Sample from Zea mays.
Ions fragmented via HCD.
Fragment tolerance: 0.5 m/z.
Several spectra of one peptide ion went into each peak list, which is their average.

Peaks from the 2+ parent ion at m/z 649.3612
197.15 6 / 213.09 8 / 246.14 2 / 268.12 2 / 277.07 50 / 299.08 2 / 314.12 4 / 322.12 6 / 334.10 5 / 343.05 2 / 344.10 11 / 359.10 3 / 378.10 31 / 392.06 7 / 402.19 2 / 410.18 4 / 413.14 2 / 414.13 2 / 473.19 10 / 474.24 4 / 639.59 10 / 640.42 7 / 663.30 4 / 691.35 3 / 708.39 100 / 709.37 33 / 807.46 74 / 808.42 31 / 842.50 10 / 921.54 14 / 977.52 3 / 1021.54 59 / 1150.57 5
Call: FETLVSLVSFR - 99%
Formula: C61H96N14O17; Calculated monoisotopic mass: 1296.7078 Da; Matched intensity: 80%; Cleavages seen: 6 of 10; Residues the ladder does not order: S6-S9, F10-R11
Assigned peaks:
* 277.07 = b2
* 322.12 = y2
* 378.10 = b3
* 392.06 = y3-NH3
* 473.19 = b4-H2O
* 474.24 = b4-H2O M+1
* 691.35 = y6-NH3
* 708.39 = y6
* 709.37 = y6 M+1
* 807.46 = y7
* 808.42 = y7 M+1
* 1021.54 = y9
* 1150.57 = y10